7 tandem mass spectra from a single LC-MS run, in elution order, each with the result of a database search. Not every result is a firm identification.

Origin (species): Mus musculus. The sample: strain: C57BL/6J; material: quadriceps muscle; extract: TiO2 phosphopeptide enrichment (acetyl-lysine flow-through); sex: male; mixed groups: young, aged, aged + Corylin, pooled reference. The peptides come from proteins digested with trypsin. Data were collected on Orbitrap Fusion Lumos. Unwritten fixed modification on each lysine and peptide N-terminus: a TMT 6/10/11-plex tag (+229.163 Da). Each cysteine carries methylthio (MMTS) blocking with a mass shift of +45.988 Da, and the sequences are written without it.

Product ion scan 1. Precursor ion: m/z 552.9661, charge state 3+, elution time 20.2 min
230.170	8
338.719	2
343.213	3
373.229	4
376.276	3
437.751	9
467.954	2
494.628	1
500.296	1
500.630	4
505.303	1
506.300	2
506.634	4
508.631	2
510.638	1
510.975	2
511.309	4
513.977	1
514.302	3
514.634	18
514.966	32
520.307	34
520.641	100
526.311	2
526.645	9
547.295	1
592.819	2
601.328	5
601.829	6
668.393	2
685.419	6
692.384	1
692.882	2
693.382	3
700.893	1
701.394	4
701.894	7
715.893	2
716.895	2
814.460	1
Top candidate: LRADES[+79.9663]GSRK
Match probability: 0.80
Lower-ranked matches: LRADESGS[+79.9663]RK 0.10
Species: Mus musculus | Measured neutral mass: 1655.876 Da
Ion assignments (top candidate):
230.170	whole tag
338.719	y(4)(2+)
343.213	b(4)(2+)
373.229	y(5)-H3PO4(2+)
376.276	y(1)
437.751	y(6)-H3PO4(2+)
520.307	precursor-H3PO4(3+)
547.295	precursor-NH3(3+)
668.393	b(4)-NH3
685.419	b(4)
814.460	b(5)

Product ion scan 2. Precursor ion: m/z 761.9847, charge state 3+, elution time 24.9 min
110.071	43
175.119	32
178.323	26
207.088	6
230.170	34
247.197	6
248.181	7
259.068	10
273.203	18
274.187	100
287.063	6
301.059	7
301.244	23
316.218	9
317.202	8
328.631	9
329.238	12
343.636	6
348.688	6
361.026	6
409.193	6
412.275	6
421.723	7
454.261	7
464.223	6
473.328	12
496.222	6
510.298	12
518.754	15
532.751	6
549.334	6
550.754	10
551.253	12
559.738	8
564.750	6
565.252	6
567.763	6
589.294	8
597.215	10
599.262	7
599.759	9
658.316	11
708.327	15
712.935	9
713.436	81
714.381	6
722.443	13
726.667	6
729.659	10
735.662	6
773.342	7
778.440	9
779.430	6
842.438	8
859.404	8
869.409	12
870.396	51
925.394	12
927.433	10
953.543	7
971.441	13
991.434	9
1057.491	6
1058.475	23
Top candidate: VM[+15.9949]HTQCHSTPDS[+79.9663]AEDVR
Match probability: 0.99
Lower-ranked matches: none close
Elemental formula: C85[13C]4H144N26[15N]O35PS3 | Species: Mus musculus | Measured neutral mass: 2282.932 Da | Order not shown by the fragments: M2-T4, S8-S12, A13-D15
Ion assignments:
110.071	imm. H
175.119	y(1)
230.170	whole tag
259.068	internal CH-CO
274.187	y(2)
287.063	internal CH
301.244	a(1)
329.238	b(1)
348.688	b(4)-H2O(2+)
412.275	b(2)-CH4SO
421.723	b(5)(2+)
496.222	b(6)(2+)
549.334	b(3)-CH4SO
564.750	b(7)(2+)
565.252	b(7)(2+)+i
589.294	y(5)
599.262	b(8)-H2O(2+)
599.759	b(8)-NH3(2+)
658.316	y(6)-H3PO4
714.381	b(4)
773.342	y(7)-H3PO4
778.440	b(5)-CH4SO
842.438	b(5)
870.396	y(8)-H3PO4
927.433	b(6)-CH4SO
971.441	y(9)-H3PO4
991.434	b(6)
1058.475	y(10)-H3PO4

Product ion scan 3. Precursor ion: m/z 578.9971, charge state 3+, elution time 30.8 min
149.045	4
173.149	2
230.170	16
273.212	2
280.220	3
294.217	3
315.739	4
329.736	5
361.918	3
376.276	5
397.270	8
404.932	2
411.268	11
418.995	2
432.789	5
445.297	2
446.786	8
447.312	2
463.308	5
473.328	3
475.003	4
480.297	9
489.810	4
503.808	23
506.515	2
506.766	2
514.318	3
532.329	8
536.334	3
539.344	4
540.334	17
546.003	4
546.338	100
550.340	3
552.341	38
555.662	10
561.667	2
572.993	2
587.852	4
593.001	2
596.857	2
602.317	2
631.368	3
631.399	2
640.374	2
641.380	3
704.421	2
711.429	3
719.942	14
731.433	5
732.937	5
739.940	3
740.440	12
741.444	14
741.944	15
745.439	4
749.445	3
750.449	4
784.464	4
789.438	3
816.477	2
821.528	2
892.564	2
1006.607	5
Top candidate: KAYANVS[+79.9663]SK
Match probability: 0.98
Lower-ranked matches: none close
Elemental formula: C66[13C]12H131N15[15N]3O23P | Species: Mus musculus | Measured neutral mass: 1733.969 Da | Order not shown by the fragments: V6-S7
Ion assignments:
230.170	whole tag
294.217	b(1)(2+)
329.736	b(2)(2+)
376.276	y(1)
411.268	b(3)(2+)
445.297	y(2)-H2O
446.786	b(4)(2+)
463.308	y(2)
503.808	b(5)(2+)
532.329	y(3)-H3PO4
546.338	precursor-H3PO4(3+)
572.993	precursor-H2O(3+)
587.852	b(7)-H3PO4(2+)
631.368	b(8)-H3PO4(2+)
631.399	y(4)-H3PO4
745.439	y(5)-H3PO4
816.477	y(6)-H3PO4
821.528	b(3)
892.564	b(4)
1006.607	b(5)

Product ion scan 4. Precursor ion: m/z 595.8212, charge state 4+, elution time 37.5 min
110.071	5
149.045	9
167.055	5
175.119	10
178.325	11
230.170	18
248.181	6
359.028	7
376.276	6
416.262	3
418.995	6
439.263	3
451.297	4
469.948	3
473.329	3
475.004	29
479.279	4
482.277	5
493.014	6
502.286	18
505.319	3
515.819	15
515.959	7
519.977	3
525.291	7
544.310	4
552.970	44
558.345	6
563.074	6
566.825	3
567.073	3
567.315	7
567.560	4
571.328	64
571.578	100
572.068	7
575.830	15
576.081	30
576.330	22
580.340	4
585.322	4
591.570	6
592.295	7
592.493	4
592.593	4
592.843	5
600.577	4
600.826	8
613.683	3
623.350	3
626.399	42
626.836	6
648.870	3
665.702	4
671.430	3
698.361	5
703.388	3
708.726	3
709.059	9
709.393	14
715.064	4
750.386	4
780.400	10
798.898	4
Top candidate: VGASKEEREET[+79.9663]PIQLR
Match probability: 0.99
Lower-ranked matches: none close
Elemental formula: C93[13C]8H173N26[15N]2O35P | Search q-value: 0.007 | Measured neutral mass: 2379.256 Da | Order not shown by the fragments: V1-K5, P12-I13
Ion assignments:
175.119	y(1)
230.170	whole tag
416.262	y(3)
439.263	b(8)(3+)
451.297	b(5)(2+)
482.277	b(9)(3+)
515.819	b(6)(2+)
525.291	b(10)(3+)
571.328	precursor-H3PO4(4+)
571.578	precursor-H3PO4(4+)+i
580.340	b(7)(2+)
591.570	precursor-NH3(4+)
626.399	y(5)
626.836	y(10)-H3PO4(2+)
698.361	b(14)(3+)
703.388	internal SKEE

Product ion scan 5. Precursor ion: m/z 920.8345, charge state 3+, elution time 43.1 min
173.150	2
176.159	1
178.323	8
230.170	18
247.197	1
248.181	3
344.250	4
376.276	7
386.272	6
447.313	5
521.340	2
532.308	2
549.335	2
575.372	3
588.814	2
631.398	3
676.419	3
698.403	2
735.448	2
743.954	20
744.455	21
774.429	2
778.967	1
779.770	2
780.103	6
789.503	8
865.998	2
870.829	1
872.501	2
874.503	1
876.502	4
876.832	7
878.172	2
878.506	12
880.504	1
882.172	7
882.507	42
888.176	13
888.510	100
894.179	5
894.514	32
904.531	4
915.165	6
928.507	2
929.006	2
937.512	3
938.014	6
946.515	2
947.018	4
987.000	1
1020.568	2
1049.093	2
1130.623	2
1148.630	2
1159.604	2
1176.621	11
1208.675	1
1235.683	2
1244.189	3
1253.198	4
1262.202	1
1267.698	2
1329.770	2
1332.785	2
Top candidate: RYPSSISSS[+79.9663]PQKDLTQAK
Match probability: 0.75
Lower-ranked matches: RYPSSISS[+79.9663]SPQKDLTQAK 0.10; RYPS[+79.9663]SISSSPQKDLTQAK 0.05
Measured neutral mass: 2759.482 Da
Ion assignments (top candidate):
230.170	whole tag
376.276	y(1)
386.272	b(1)
447.313	y(2)
521.340	a(2)
532.308	b(2)-NH3
549.335	b(2)
575.372	y(3)
588.814	b(9)-H3PO4(2+)
631.398	y(7)(2+)
676.419	y(4)
698.403	internal PQKD
743.954	y(9)(2+)
744.455	y(9)(2+)+i
789.503	y(5)
888.176	precursor-H3PO4(3+)
904.531	y(6)
915.165	precursor-NH3(3+)
937.512	b(13)-H3PO4(2+)
938.014	b(13)-H3PO4(2+)+i
1020.568	b(7)
1176.621	b(9)-H3PO4

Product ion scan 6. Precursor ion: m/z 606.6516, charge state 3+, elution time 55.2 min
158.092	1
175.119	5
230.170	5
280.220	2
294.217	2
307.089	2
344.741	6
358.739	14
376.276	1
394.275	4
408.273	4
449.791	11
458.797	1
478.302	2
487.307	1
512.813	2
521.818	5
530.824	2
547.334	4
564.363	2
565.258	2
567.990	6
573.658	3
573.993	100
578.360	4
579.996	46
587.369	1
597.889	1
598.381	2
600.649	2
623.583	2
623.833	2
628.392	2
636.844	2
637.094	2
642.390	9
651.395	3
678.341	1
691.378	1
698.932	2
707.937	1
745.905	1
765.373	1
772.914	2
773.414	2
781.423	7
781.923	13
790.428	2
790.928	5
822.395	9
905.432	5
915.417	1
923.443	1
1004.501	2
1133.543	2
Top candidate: KEVT[+79.9663]GSIQLCR
Match probability: 0.99
Lower-ranked matches: none close
Elemental formula: C68[13C]8H135N18[15N]2O24PS2 | Species: Mus musculus | Measured neutral mass: 1816.933 Da | Order not shown by the fragments: L9-C10
Ion assignments:
158.092	y(1)-NH3
175.119	y(1)
230.170	whole tag
294.217	b(1)(2+)
307.089	y(2)-NH3
358.739	b(2)(2+)
408.273	b(3)(2+)
449.791	b(4)-H3PO4(2+)
478.302	b(5)-H3PO4(2+)
521.818	b(6)-H3PO4(2+)
565.258	y(4)
573.993	precursor-H3PO4(3+)
578.360	b(7)-H3PO4(2+)
600.649	precursor-H2O(3+)
642.390	b(8)-H3PO4(2+)
678.341	y(5)
691.378	b(8)(2+)
698.932	b(9)-H3PO4(2+)
765.373	y(6)
822.395	y(7)
905.432	y(8)-H3PO4
1004.501	y(9)-H3PO4
1133.543	y(10)-H3PO4

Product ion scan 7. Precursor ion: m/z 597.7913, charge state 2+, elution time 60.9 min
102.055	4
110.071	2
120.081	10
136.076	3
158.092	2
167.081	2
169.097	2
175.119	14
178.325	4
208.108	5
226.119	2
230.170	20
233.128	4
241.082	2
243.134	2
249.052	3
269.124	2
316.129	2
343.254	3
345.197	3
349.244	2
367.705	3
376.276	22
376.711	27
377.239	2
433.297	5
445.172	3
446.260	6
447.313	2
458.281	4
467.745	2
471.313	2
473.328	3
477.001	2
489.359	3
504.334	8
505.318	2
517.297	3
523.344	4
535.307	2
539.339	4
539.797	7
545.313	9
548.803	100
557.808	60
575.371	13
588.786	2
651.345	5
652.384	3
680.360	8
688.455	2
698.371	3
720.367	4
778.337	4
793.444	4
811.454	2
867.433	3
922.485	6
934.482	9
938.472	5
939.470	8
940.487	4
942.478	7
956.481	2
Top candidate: FS[+79.9663]AYLER
Match probability: 0.98
Lower-ranked matches: none close
Elemental formula: C49[13C]4H81N11[15N]O17P | Species: Mus musculus | Measured neutral mass: 1193.568 Da | Order not shown by the fragments: A3-Y4, L5-E6
Ion assignments:
102.055	imm. E
120.081	imm. F
136.076	imm. Y
158.092	y(1)-NH3
175.119	y(1)
230.170	whole tag
349.244	a(1)
377.239	b(1)
446.260	b(2)-H3PO4
517.297	b(3)-H3PO4
548.803	precursor-H3PO4(2+)
588.786	precursor-H2O(2+)
651.345	y(5)
680.360	b(4)-H3PO4
720.367	y(6)-H3PO4
778.337	b(4)
793.444	b(5)-H3PO4
922.485	b(6)-H3PO4